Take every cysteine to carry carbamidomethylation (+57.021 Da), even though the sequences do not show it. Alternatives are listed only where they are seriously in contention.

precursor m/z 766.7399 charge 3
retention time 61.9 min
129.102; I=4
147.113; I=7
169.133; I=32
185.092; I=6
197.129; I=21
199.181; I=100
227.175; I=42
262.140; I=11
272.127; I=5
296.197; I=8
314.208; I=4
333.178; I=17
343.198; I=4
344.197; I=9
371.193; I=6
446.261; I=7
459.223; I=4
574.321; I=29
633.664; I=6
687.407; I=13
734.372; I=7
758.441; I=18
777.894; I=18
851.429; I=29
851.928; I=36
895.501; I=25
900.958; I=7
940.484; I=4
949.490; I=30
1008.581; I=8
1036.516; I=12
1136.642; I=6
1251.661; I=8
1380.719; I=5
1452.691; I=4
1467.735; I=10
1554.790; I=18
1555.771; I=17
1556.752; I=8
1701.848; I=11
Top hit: LISSPVFSSEDQLHAIGAIADK - 0.99
Modifications: none
Elemental formula: C102H164N26O34
Calculated mass: 2297.1903 Da
Precursor mass error: +3.3 ppm
Share of listed intensity explained: 93%
Bond coverage: 19 of 21
Source protein: ATP synthase subunit delta (atpH, Q57B85)
Taxon: Brucella abortus
Residues the ladder does not order: G17-A18
Explained peaks: 147.113: y1; 262.140: y2; 333.178: y3; 446.261: y4; 574.321: y6; 687.407: y7; 758.441: y8; 895.501: y9; 1008.581: y10; 1136.642: y11; 1251.661: y12; 1380.719: y13; 1467.735: y14; 734.372: y14(2+); 1554.790: y15; 777.894: y15(2+); 1701.848: y16; 851.429: y16(2+); 900.958: y17(2+); 949.490: y18(2+); 1036.516: y20(2+); 227.175: b2; 314.208: b3; 129.102: y1-H2O; 940.484: y18-H2O(2+); 296.197: b3-H2O; 199.181: a2; 169.133: int PV-CO; 185.092: int SP; 197.129: int PV; 272.127: int SSP; 344.197: int PVF; 371.193: int SSPV; 851.928: y16(2+) isotope

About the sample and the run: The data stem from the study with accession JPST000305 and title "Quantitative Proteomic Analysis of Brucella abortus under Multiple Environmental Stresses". The sample under study is from Brucella abortus. Sample details: strain: 104-M; material: cells. Cleaved with trypsin. These spectra were measured on Q Exactive.